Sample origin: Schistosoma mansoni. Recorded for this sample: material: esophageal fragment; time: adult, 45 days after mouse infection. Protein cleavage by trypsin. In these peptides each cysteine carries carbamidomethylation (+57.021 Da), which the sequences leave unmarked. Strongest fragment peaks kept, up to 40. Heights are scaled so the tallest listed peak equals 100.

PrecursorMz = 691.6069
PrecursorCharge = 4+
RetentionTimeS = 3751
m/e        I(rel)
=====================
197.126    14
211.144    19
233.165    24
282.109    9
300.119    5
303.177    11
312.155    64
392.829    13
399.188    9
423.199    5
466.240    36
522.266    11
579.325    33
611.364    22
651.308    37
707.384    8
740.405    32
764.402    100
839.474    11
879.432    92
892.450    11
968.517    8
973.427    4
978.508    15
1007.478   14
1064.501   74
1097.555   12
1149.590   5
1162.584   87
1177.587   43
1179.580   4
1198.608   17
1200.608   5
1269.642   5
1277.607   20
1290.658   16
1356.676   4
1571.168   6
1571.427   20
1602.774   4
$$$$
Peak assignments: 303.177 [y2 +QR]; 466.240 [y3 +Y]; 579.325 [y4 +L]; 707.384 [y5 +Q]; 879.432 [y7 +DG]; 978.508 [y8 +V]; 1162.584 [y10 +PS]; 1277.607 [y11 +D]; 423.199 [b4]; 522.266 [b5 +V]; 651.308 [b6 +E]; 892.450 [b8 +LQ]; 1007.478 [b9 +D]; 1064.501 [b10 +G]; 1177.587 [b11 +I]; 1290.658 [b12 +L]; 1149.590 [b22^2]; 211.144 [internal LP]; 282.109 [internal DPS-H2O]; 300.119 [internal DPS]; 312.155 [internal PVD]; 399.188 [internal VDPS]
Candidate peptides:
* LGHDVELQDGILPVDPSVDGQLYQR [firm, 99%]
Modifications: none
Elemental formula: C121H191N33O41
Calculated monoisotopic mass: 2762.3875 Da
Matched intensity: 67%
Bonds covered: 16 of 24
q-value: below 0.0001